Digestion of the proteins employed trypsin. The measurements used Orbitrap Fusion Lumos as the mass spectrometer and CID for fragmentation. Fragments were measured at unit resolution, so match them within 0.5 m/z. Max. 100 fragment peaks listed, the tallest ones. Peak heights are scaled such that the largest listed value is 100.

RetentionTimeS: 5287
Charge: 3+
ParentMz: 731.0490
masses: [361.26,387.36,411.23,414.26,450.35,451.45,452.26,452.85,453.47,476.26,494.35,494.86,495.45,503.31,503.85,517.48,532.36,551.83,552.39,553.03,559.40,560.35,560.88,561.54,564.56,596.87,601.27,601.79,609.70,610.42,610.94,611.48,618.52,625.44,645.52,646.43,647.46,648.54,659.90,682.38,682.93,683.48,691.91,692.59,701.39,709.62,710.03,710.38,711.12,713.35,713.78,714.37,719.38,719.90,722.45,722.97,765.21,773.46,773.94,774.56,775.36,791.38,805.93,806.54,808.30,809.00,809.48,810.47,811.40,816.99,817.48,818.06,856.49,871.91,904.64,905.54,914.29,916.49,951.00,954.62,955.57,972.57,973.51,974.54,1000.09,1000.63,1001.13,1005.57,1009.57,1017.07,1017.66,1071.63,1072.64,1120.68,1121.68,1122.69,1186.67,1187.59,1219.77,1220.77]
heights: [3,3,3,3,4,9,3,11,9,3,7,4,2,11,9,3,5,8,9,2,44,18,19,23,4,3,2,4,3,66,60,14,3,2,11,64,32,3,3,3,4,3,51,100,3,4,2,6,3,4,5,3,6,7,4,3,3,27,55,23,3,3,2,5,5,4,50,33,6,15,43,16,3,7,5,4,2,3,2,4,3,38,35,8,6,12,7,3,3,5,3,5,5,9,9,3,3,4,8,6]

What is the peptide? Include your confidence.
(+304.21)-NLLQMTDVYYSPTSVR (99%)

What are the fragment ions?
610.42 = b8^2+, 646.43 = y6, 691.91 = b9^2+, 809.48 = y7, 559.40 = y5, 972.57 = y8, 810.47 = y7 isotope, 647.46 = y6 isotope, 773.46 = b4 or b10^2+, 560.88 = b7^2+, 560.35 = y5 isotope, 816.99 = b11^2+, 645.52 = b3, 452.85 = b5^2+, 503.31 = b6^2+, 1120.68 = b7, 1219.77 = b8, 1220.77 = b8 isotope, 904.64 = b5, 1071.63 = y9, 532.36 = b2, 1005.57 = b6, 361.26 = y3, 1186.67 = y10, 710.03 = y12^2+

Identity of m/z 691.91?
m/z 691.91 is assigned as b9^2+, that is, the first 9 residues (NLLQMTDVY), charge 2+.

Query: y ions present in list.
y3, y5, y6, y7, y8, y9, y10 and y12.

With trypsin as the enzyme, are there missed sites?
Zero missed sites.